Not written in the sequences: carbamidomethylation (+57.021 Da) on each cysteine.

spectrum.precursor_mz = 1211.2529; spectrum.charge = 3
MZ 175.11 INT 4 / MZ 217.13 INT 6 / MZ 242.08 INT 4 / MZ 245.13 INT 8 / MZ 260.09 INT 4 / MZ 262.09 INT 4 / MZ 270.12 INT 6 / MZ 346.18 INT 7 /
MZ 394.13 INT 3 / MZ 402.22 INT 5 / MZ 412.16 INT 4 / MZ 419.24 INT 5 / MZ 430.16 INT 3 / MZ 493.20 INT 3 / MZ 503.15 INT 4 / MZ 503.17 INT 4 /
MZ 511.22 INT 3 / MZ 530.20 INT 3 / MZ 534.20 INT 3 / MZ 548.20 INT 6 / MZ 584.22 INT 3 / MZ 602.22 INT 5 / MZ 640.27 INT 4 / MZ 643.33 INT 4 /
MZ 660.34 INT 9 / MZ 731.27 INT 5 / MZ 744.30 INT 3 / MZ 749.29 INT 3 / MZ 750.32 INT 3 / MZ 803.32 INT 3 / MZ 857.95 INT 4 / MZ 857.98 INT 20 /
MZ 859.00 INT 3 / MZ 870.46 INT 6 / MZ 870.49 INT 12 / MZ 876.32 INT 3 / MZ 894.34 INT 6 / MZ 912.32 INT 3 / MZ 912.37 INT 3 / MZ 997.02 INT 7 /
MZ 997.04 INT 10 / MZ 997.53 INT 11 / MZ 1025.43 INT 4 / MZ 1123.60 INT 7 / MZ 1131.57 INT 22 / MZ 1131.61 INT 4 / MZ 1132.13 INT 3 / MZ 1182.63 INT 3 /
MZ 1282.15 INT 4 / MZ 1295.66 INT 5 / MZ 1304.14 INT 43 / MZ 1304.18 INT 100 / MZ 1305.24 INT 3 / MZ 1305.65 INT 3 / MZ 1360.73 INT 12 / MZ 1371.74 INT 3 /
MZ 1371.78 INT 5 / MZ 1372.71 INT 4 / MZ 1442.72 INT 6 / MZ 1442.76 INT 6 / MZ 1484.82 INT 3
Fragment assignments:
ion	m/z
y3 +PFR	419.24
y6 +PGS	660.34
y8 +PI	870.49
y16(2+)	857.98
y18(2+) +YD	997.02
y21(2+) +PGD	1131.57
y24(2+) +PFT	1304.14
b3 +DGS	260.09
b9	1025.43
y3-NH3	402.22
y4-NH3(2+)	245.13
y11-NH3	1123.60
y13-NH3	1371.74
y14-NH3	1484.82
y24-NH3(2+)	1295.66
b3-H2O	242.08
b5-H2O	503.15
b6-H2O	602.22
b7-H2O	731.27
b8-H2O	894.34
internal-PGDYD	548.20
y18(2+) iso1	997.53
Candidate sequences:
1. DGSCTVEYIPFTPGDYDVNITFGGRPIPGSPFR (probable)
Formula: C164H239N41O51S; Precursor error: +7.7 ppm; Share of listed intensity explained: 44%; Bonds covered: 8 of 32; Taxon: Homo sapiens; Residues the ladder does not order: D1-S3, C4-I9, P10-T12, P13-D15, Y16-D17, V18-R25, P26-I27, P28-S30, P31-R33

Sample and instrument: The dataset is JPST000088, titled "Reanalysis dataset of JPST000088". The sample material stems from Homo sapiens. The proteins underwent trypsin digestion. Which instrument? TripleTOF 5600.